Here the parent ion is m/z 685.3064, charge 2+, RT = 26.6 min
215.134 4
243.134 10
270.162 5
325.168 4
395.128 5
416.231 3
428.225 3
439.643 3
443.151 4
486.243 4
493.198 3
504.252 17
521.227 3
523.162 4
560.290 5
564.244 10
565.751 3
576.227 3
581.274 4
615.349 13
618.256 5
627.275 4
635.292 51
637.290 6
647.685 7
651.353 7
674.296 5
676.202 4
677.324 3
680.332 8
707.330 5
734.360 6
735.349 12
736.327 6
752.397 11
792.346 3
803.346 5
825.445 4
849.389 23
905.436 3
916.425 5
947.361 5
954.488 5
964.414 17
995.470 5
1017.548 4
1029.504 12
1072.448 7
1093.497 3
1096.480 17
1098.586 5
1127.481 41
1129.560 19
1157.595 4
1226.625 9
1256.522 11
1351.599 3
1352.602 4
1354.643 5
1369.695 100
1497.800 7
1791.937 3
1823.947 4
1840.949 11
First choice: LEYDDVMNSQR (99%)
Formula: C56H88N16O22S
Intensity explained: 32%
Backbone bonds with an ion: 7 of 10
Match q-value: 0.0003
From protein: Protein translocase subunit SecA (secA, A0A1M5JL05)
Protein positions: 797-807
Taxon: Flavobacterium johnsoniae
Neutral mass: 1368.598 Da
Peak assignments:
  243.134 b2+
  486.243 y4-H2O+
  504.252 y4+
  521.227 b4+
  564.244 y9++
  635.292 y5+
  734.360 y6+
  849.389 y7+
  964.414 y8+
  1127.481 y9+
  1256.522 y10+

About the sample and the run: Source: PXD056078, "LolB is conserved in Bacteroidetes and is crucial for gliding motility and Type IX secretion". Organism: Flavobacterium johnsoniae. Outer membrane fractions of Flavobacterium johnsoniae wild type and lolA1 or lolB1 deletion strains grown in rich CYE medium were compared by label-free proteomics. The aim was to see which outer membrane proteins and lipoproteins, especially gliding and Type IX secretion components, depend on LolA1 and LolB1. Digestion was done with trypsin. Measured on timsTOF Pro.